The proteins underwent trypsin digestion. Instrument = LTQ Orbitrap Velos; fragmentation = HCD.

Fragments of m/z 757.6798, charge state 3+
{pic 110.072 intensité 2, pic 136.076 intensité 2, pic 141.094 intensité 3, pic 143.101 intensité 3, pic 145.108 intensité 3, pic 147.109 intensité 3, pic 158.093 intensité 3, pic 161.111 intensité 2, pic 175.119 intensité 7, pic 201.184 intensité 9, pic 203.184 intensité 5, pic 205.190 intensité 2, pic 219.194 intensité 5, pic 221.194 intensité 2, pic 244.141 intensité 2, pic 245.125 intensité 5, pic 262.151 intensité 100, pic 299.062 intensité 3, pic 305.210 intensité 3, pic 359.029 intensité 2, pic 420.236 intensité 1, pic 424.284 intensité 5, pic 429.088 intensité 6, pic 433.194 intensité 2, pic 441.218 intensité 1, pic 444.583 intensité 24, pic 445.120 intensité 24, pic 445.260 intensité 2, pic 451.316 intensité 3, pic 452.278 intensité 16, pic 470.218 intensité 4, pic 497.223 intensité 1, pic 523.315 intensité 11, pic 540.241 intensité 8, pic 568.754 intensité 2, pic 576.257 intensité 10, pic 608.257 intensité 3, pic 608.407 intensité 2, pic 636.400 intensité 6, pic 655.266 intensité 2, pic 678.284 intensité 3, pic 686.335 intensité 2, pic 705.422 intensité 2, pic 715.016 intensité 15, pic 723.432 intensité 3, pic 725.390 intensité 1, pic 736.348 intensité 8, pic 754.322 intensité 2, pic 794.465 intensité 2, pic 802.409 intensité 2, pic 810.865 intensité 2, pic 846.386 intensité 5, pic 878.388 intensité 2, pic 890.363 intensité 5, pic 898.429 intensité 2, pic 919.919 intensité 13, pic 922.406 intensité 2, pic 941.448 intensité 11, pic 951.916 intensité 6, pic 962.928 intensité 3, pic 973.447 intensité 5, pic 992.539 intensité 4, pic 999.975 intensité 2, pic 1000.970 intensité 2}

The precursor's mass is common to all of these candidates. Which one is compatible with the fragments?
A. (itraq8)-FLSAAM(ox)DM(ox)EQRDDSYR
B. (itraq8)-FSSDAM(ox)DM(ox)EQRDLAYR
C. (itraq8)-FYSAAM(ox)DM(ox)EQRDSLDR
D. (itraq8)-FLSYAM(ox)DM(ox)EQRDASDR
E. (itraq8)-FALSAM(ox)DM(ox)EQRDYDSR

The answer is E. The matched b and y ions number 8 for A, 2 for B, 2 for C, 2 for D and 11 for E.

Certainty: confident, 99%
Peak assignments:
- imm Y, 136.08
- y1-17, 158.09
- y1, 175.12
- y2-18, 244.14
- y2-17, 245.13
- y2, 262.15
- cleaved tag, 305.21
- a1, 424.28
- b1, 452.28
- y7(2+), 470.22
- b2, 523.32
- y4, 540.24
- y9-64(2+), 576.26
- y9(2+), 608.26
- a3, 608.41
- b3, 636.40
- y5, 655.27
- b4-18, 705.42
- b4, 723.43
- p-64(3+), 736.35
- b5, 794.47
- y7-17, 922.41
- b7-64, 992.54